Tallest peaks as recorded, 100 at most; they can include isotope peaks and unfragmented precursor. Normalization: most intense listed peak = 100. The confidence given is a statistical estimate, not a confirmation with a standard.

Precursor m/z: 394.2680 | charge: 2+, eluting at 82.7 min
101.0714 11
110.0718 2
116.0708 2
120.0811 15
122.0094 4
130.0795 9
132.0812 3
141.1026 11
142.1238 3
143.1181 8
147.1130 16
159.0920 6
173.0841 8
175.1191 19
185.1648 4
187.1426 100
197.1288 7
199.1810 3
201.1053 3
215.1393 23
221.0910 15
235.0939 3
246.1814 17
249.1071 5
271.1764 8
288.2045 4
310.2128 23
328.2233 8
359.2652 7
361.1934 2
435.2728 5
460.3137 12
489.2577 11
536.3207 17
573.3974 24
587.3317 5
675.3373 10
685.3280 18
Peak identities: y(1) +K = 147.1130; y(4) +SLL = 460.3137; y(5) +L = 573.3974; b(2) +TL = 215.1393; b(3) +L = 328.2233; b(2)-H2O = 197.1288; b(3)-H2O = 310.2128; a(2) = 187.1426
Putative IDs:
#1 TLLSLLK [40%]
#2 LTLTVIK [15%]
Another sequence also explains some of the peaks.

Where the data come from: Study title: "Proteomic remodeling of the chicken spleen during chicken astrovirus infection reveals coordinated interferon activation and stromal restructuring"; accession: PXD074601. The sample was taken from Gallus gallus. Sample details: strain: specific-pathogen-free White Leghorn; material: spleen; time: 4 days post-infection. Peptides were produced with trypsin as the protease. Spectra from Q Exactive.